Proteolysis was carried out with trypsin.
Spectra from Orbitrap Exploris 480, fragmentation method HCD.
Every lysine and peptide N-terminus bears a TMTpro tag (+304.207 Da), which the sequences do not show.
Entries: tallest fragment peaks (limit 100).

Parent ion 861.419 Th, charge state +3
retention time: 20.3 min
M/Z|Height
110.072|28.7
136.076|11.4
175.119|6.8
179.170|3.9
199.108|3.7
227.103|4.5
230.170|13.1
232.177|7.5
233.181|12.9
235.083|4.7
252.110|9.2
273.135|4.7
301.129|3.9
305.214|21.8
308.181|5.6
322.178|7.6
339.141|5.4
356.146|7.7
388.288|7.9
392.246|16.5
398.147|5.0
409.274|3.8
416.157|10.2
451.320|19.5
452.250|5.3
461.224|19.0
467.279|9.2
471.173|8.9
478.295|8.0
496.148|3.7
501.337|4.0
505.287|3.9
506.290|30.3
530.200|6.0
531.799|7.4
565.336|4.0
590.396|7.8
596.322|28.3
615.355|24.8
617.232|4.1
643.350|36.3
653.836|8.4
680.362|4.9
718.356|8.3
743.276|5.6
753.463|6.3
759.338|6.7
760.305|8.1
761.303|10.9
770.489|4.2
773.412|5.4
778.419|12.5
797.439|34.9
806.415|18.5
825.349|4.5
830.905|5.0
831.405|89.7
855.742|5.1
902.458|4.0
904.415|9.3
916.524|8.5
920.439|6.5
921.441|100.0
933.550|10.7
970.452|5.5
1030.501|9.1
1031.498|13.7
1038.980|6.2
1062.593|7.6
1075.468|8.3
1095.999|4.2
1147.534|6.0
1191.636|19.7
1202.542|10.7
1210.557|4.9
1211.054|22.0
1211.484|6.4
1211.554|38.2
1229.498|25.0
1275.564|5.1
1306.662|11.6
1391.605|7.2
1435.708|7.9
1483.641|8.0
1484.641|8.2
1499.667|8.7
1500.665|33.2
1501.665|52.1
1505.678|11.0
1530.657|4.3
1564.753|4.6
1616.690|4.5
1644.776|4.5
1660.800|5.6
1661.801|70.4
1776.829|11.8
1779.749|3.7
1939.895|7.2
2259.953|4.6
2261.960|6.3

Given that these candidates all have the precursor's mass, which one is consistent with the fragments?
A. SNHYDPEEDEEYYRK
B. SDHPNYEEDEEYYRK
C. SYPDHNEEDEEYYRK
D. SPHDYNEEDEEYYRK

Answer: A (SNHYDPEEDEEYYRK). Matching the b and y ions to the spectrum gives 30 for A, 19 for B, 18 for C and 19 for D.

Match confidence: 99%
Matched peaks: 110.072 [imm. H] | 136.076 [imm. Y] | 199.108 [internal PE-CO] | 227.103 [internal PE] | 252.110 [internal NH] | 273.135 [internal HY-CO] | 301.129 [internal HY] | 305.214 [intact tag] | 322.178 [b3²⁺] | 356.146 [internal PEE] | 392.246 [b1] | 416.157 [internal HYD] | 451.320 [y1] | 461.224 [b5²⁺] | 467.279 [y4²⁺] | 471.173 [internal DPEE] | 478.295 [a2] | 506.290 [b2] | 530.200 [internal NHYD] | 531.799 [y5²⁺] | 590.396 [y2-NH3] | 596.322 [y6²⁺] | 615.355 [a3] | 643.350 [b3] | 653.836 [y7²⁺] | 718.356 [y8²⁺] | 753.463 [y3-NH3] | 770.489 [y3] | 778.419 [a4] | 806.415 [b4] | 825.349 [b11²⁺] | 831.405 [y10²⁺] | 855.742 [parent-NH3³⁺] | 904.415 [b5-NH3] | 916.524 [y4-NH3] | 921.441 [b5] | 933.550 [y4] | 970.452 [y12²⁺] | 1038.980 [y13²⁺] | 1062.593 [y5] | 1095.999 [y14²⁺] | 1147.534 [b7] | 1191.636 [y6] | 1306.662 [y7] | 1391.605 [b9] | 1435.708 [y8] | 1564.753 [y9] | 1644.776 [y10-NH3] | 1661.801 [y10] | 1776.829 [y11] | 1939.895 [y12]